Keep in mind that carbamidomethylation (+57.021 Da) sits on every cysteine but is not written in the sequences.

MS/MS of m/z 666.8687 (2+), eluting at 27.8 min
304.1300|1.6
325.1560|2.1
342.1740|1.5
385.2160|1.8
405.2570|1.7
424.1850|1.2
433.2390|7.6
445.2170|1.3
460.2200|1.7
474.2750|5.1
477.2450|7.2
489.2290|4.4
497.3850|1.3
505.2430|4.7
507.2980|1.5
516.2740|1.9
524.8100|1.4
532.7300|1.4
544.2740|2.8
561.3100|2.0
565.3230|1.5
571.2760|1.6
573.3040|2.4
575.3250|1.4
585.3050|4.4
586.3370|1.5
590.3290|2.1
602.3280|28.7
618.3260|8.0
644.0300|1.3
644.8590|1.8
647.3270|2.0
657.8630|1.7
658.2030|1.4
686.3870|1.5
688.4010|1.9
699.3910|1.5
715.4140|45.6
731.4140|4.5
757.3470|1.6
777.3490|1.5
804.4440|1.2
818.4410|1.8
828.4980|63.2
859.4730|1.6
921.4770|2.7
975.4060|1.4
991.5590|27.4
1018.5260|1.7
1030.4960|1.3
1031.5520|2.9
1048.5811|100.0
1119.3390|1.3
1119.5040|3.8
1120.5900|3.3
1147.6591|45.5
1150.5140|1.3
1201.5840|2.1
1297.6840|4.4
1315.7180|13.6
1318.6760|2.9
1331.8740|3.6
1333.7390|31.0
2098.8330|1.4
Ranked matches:
  GQVGYLIQEGIR (0.99)
Calculated mass: 1331.7197 Da | Precursor error: +2.3 ppm | Residues the ladder does not order: G1-Q2, E9-R12
Assigned peaks:
474.2750,y_4
602.3280,y_5 +Q
715.4140,y_6 +I
828.4980,y_7 +L
991.5590,y_8 +Y
1048.5811,y_9 +G
1147.6591,y_10 +V
342.1740,b_4
505.2430,b_5 +Y
618.3260,b_6 +L
731.4140,b_7 +I
859.4730,b_8 +Q
585.3050,y_5-NH3
1031.5520,y_9-NH3
516.2740,y_9-NH3²⁺
565.3230,y_10-H2O²⁺
325.1560,b_4-NH3
477.2450,a_5
590.3290,a_6
657.8630,parent-H2O²⁺

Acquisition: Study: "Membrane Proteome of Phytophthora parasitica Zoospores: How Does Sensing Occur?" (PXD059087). organism=Phytophthora nicotianae. Conditions of this sample: material: zoospore flagella membrane fraction; time: zoospore stage; medium: V8 liquid medium, then 2% water agar for 7 days, zoospores released in water; extract: membrane-enriched (Mem-PER), SDS-PAGE gel band in-gel tryptic digest. Proteins were subjected to digestion with trypsin. The peptides were measured on timsTOF Pro.